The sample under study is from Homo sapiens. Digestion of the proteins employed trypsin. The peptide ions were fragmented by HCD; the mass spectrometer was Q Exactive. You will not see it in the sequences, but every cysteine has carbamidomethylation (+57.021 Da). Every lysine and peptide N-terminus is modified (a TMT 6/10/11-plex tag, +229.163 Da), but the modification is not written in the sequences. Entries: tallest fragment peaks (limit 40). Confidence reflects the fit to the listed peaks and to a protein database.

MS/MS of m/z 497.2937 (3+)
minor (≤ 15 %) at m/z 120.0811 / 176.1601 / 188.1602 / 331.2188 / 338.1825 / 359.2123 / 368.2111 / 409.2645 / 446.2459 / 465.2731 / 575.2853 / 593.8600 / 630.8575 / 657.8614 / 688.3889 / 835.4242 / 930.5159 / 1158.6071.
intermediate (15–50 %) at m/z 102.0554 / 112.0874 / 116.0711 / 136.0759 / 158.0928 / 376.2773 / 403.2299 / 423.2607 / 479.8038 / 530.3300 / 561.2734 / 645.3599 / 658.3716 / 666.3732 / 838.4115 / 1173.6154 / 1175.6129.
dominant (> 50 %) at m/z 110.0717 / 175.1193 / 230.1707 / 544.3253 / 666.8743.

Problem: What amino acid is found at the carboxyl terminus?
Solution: That is arginine (R).

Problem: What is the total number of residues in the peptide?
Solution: 8 residues.

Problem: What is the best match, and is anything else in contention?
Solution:
#1 EKEIEVER - 0.99

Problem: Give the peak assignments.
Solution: 102.06 [imm E]; 112.09 [imm R-NH3]; 158.09 [y1-NH3]; 175.12 [y1]; 230.17 [whole tag]; 331.22 [a1]; 359.21 [b1]; 403.23 [y3]; 423.26 [b3++]; 479.80 [b4++]; 544.33 [b5++]; 593.86 [b6++]; 645.36 [y5]